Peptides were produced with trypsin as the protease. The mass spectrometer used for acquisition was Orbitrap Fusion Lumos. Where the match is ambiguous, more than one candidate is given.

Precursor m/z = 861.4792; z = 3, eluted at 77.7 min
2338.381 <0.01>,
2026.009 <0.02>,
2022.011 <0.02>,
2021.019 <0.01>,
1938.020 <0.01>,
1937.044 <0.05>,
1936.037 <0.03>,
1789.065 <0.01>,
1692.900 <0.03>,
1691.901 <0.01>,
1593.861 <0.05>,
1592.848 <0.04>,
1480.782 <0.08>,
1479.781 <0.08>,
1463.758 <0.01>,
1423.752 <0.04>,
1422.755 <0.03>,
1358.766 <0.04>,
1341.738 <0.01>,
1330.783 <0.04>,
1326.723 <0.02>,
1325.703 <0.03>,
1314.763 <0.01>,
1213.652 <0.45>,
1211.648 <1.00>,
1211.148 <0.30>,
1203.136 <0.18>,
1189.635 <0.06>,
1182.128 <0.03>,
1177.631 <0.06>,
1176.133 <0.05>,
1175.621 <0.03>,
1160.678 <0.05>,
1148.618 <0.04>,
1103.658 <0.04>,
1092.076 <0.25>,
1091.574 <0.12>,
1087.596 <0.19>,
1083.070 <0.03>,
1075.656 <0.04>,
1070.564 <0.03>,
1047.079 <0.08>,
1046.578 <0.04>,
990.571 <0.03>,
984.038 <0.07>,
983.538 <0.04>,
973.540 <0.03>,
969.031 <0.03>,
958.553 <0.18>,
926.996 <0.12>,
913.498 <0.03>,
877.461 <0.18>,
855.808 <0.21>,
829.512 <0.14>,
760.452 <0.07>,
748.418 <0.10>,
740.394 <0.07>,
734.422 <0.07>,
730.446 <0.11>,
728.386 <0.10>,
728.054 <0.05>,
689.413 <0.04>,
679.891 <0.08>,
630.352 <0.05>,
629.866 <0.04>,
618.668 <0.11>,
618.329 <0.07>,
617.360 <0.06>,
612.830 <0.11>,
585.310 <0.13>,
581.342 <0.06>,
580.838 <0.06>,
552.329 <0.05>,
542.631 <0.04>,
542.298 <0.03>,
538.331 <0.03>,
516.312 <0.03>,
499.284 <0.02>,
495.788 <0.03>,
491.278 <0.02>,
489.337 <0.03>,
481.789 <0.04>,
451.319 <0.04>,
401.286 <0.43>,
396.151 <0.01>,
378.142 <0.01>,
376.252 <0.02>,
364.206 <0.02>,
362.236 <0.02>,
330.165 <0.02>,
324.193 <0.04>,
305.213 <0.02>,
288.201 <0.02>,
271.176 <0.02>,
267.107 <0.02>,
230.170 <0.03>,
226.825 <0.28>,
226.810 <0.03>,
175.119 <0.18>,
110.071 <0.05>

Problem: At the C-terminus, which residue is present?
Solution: R = arginine.

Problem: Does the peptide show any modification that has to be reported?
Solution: Yes (a TMTpro tag on the N-terminus).

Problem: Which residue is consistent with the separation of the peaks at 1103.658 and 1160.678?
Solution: Gap: 57.020 | Match: glycine (G) | Residue mass: 57.021

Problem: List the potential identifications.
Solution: (tmtpro)-GERPFVLGPTHEEVITDLIR (high, 99%)

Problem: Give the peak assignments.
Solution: 110.071 Imm-H, 175.119 y1+, 267.107 int(HE), 271.176 y2-NH3+, 288.201 y2+, 305.213 tag ion, 324.193 b3++, 330.165 int(ITD), 362.236 b1+, 364.206 b4-NH3++, 378.142 int(HEE-H2O), 396.151 int(HEE), 401.286 y3+, 491.278 b2+, 495.788 b6++, 499.284 y4-NH3+, 516.312 y4+, 552.329 b7++, 580.838 b8++, 581.342 b8++ isotope, 612.830 y10++, 617.360 y5+, 630.352 b3-NH3+, 679.891 b10++, 730.446 y6+, 740.394 y13++, 748.418 b11++, 829.512 y7+, 855.808 prec-NH3+++, 877.461 b13++, 926.996 b14++, 958.553 y8+, 973.540 b6-NH3+, 983.538 b15++, 984.038 b15++ isotope, 990.571 b6+, 1046.578 y18++, 1047.079 y18++ isotope, 1070.564 y9-NH3+, 1075.656 a7+, 1083.070 b17-NH3++, 1087.596 y9+, 1091.574 b17++, 1092.076 b17++ isotope, 1103.658 b7+, 1160.678 b8+, 1325.703 y11+, 1330.783 a10+, 1341.738 b10-NH3+, 1358.766 b10+, 1422.755 y12+, 1423.752 y12+ isotope, 1479.781 y13+, 1480.782 y13+ isotope, 1592.848 y14+, 1593.861 y14+ isotope, 1936.037 y17+, 1937.044 y17+ isotope

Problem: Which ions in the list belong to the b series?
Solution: b1, b2, b3, b6, b7, b8, b10, b11, b13, b14, b15 and b17.

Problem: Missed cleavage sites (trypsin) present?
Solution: No site was missed.